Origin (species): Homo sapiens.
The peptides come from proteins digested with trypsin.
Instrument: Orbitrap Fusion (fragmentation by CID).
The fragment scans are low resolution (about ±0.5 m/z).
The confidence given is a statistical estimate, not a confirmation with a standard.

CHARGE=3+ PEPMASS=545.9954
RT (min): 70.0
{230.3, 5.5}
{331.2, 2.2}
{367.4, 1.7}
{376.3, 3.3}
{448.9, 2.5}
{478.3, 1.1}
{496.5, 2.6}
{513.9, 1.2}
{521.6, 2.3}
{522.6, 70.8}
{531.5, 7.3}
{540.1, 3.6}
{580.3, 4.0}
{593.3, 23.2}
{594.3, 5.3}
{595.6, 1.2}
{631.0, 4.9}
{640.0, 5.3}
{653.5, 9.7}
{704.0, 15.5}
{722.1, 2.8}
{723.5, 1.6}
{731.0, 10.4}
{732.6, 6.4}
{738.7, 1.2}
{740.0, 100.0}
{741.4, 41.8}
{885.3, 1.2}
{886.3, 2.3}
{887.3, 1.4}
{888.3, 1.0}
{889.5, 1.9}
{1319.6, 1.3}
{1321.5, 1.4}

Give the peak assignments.
376.3 y1
448.9 y3²⁺
522.6 y4²⁺
580.3 y5²⁺
653.5 y6²⁺
331.2 b1
478.3 b2
593.3 b3
631.0 b6²⁺
540.1 precursor-H2O³⁺
594.3 b3 M+1

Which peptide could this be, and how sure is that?
[+229.1629]-TFDFYK[+229.1629]K[+229.1629] (99%)

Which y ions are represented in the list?
y1, y3, y4, y5 and y6.